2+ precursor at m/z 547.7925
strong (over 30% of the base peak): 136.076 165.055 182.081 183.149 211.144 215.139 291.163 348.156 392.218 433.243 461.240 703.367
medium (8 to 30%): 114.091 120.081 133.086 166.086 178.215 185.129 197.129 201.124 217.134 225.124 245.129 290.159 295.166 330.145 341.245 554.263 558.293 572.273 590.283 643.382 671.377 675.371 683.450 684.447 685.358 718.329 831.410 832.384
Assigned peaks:
- 182.081: y1
- 136.076: imm. Y
- 215.139: a2
- 461.240: int(LPSY)
- 392.218: y3
- 703.367: b6
- 348.156: int(PSY)
- 558.293: int(PSYLP)
- 671.377: int(PSYLPL)
- 572.273: b5-H2O
- 330.145: int(PSY-H2O)
- 295.166: y2
- 590.283: b5
- 225.124: b2-H2O
- 675.371: a6
- 685.358: b6-H2O
What it could be:
1. ELPSYLPLY (high)
Calculated mass: 1093.5696 Da
Precursor error: +0.8 ppm
Matched intensity: 51%
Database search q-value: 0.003
Taxon: Homo sapiens
Measured neutral mass: 1093.570 Da
Order taken from the database: E1-Y5

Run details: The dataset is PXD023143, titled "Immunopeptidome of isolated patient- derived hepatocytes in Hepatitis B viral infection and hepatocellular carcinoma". organism=Homo sapiens. Sample conditions: extract: HLA-I bound peptides (immunoprecipitation). The peptides were not produced by a protease digestion step. MS instrument: Orbitrap Fusion Lumos | fragmentation: HCD.